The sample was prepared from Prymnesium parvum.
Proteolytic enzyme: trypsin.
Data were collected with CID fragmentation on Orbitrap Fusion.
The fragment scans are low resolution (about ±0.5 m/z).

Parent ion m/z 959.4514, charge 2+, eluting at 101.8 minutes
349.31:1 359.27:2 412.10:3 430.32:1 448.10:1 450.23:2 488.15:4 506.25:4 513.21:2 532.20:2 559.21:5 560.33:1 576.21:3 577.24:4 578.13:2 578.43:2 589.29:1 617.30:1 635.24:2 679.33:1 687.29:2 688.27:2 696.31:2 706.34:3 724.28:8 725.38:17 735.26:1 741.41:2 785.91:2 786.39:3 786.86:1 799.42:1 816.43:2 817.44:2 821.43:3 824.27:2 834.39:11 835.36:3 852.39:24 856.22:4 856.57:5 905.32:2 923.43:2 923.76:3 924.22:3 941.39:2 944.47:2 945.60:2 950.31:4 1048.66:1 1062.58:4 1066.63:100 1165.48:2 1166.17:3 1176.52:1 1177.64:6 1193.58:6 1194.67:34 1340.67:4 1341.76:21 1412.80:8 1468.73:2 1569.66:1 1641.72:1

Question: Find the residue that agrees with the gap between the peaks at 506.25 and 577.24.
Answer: The match is alanine (A): gap 70.99, residue mass 71.04.

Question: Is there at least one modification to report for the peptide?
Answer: No, none to report.

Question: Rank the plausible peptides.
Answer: FEGGDAFQPLMFQTTTK [high]

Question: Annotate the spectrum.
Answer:
450.23	y4
725.38	y6 +FQ
856.57	y7 +M
1066.63	y9 +PL
1194.67	y10 +Q
1341.76	y11 +F
1412.80	y12 +A
821.43	y15^2+ +GGD
506.25	b5
577.24	b6 +A
724.28	b7 +F
852.39	b8 +Q
1062.58	b10 +PL
1193.58	b11 +M
1340.67	b12 +F
1468.73	b13 +Q
1177.64	y10-NH3
488.15	b5-H2O
559.21	b6-H2O
706.34	b7-H2O
834.39	b8-H2O

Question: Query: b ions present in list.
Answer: b5, b6, b7, b8, b10, b11, b12 and b13.

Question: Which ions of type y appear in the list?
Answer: y4, y6, y7, y9, y10, y11, y12 and y15.

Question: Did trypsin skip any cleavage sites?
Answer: No, none.